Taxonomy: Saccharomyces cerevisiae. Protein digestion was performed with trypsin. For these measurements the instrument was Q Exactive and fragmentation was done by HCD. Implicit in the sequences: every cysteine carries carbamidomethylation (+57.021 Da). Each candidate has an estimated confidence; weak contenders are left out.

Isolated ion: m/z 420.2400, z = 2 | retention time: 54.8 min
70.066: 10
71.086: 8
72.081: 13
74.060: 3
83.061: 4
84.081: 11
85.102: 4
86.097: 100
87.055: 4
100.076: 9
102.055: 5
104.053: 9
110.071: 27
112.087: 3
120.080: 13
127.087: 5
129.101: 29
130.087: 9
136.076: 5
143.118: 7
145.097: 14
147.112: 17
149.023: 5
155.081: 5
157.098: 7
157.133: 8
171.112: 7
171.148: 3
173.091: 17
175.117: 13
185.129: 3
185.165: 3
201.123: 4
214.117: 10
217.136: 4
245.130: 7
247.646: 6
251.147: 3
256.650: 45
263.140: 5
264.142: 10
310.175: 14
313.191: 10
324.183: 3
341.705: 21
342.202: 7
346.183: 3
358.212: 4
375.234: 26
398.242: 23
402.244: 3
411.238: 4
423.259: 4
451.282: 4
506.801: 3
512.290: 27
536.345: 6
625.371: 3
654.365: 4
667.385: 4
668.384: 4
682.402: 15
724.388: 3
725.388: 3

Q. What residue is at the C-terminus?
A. Residue: lysine (K).

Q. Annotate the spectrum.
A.
imm T 74.060
imm K-NH3 84.081
imm L/I 86.097
imm M 104.053
y1-H2O 129.101
y1-NH3 130.087
imm Y 136.076
a2 145.097
y1 147.112
b2-H2O 155.081
b2 173.091
y2 310.175
internal-MLL 358.212
parent-H2O++ 411.238
y3 423.259
b5-H2O 512.290
y4 536.345
y5 667.385

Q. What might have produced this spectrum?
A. ATMLLYK - 90%

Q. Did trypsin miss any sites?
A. None.

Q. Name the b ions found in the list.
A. b2.

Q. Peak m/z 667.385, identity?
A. m/z 667.385, ion y5, the last 5 residues (MLLYK), charge 1+.

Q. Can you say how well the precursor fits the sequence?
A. Error +3.8 ppm vs. calculated m/z 420.2384.